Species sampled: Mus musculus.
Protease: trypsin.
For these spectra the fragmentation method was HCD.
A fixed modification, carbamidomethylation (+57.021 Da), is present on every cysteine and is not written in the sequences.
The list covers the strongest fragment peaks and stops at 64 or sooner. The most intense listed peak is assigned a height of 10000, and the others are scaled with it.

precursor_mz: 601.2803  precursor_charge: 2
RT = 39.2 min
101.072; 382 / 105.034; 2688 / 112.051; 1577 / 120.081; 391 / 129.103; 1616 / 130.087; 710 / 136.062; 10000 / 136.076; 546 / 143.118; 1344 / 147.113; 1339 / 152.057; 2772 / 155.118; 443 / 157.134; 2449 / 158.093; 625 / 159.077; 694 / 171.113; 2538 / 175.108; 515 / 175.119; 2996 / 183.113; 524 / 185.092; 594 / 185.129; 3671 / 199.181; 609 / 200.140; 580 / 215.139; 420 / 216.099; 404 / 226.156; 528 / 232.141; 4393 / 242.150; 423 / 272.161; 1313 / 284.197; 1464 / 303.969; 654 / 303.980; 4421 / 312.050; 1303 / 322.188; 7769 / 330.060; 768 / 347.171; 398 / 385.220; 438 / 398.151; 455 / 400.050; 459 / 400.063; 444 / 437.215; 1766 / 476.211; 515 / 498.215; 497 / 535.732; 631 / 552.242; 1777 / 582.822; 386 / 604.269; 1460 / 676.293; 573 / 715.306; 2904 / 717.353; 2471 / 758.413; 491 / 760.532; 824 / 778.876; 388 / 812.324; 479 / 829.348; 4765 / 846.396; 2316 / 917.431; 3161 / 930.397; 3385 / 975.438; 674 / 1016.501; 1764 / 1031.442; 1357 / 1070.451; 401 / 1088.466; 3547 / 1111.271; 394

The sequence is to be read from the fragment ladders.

Converting the precursor at m/z 601.2803 (2+) to neutral mass gives 1200.546 Da.

Beginning at water plus a proton (19.018), read the y ions from the C-terminus:
y1 175.119: +156.101 = R
y2 322.188: +147.069 = F
y3 437.215: +115.027 = D
y4 552.242: +115.027 = D
y5 715.306: +163.064 = Y
y6 829.348: +114.042 = N
y7 930.397: +101.049 = T
y8 1031.442: +101.045 = T
y9 1088.466: +57.024 = G
Remainder from the last y ion to MH+: 113.09 = L/I

The b ladder begins at 1.007 (a proton) and is read from the N-terminus:
b2 171.113: +170.106 = a mass that would fit A + V, or G + L/I
b3 272.161: +101.048 = T

It matches LGTTNYDDFR, which is 1200.541 Da by calculation. Telling L from I takes more than these masses.

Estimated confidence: 99%
Annotated peaks:
y1 175.119
y2 322.188
y3 437.215
y4 552.242
y5 715.306
y6 829.348
y7 930.397
y8 1031.442
y9 1088.466
b2 171.113
b3 272.161
y1-NH3 158.093
y6-NH3 812.324
y9-H2O 1070.451
y9-H2O²⁺ 535.732
a2 143.118
imm F 120.081
imm Y 136.076